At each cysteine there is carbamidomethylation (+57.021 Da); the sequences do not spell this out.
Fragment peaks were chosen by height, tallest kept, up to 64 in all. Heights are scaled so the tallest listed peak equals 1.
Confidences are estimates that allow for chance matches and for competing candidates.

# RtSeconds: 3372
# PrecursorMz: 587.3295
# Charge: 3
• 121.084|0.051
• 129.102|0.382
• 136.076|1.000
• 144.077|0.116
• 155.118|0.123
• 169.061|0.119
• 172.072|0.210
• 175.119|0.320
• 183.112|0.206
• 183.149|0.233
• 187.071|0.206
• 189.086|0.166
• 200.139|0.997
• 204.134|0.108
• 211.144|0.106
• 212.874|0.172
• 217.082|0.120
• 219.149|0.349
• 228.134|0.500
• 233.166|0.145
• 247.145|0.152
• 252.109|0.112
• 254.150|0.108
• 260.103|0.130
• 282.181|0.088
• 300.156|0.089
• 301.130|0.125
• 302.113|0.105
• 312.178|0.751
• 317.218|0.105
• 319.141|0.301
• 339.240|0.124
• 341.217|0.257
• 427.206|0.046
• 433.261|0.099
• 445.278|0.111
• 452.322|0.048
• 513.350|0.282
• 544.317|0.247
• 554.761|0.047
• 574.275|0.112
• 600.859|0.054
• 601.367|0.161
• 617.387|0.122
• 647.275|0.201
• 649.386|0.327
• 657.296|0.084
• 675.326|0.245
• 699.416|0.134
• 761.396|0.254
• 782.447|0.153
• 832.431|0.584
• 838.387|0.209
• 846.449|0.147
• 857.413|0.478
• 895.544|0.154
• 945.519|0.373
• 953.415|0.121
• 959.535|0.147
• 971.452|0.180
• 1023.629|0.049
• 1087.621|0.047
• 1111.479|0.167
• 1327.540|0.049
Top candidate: EGIYPIKIM(+15.99)ADLRPK [near certain, 99%]
Chemical formula: C80H134N20O22S
Precursor mass error: -2.0 ppm
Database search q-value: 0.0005
Observed mass: 1758.967 Da
Peak assignments: y1-H2O 129.102 | imm Y 136.076 | b2-H2O 169.061 | b2 187.071 | b3 300.156 | internal PIK 339.240 | internal PIKI 452.322 | y4 513.350 | y9++ 544.317 | y10++ 600.859 | y11-CH4SO++ 617.387 | y11++ 649.386 | y6 699.416 | y7-CH4SO 782.447 | y7 846.449 | y8 959.535 | y9-CH4SO 1023.629 | y9 1087.621
Probably co-isolated: NGFISEGTDYTFDHR (3+, m/z 586.93): b2 172.072 | y1 175.119 | y2 312.178 | b3 319.141 | y3 427.206 | y4 574.275 | y6 838.387 | y7 953.415 | y9 1111.479

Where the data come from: Sample: Dreissena polymorpha. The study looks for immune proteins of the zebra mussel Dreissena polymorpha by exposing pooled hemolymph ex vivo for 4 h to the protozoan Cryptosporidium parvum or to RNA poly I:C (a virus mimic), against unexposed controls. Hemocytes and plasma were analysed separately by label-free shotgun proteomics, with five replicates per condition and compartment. Protease used: trypsin. Spectra were acquired on Q Exactive HF.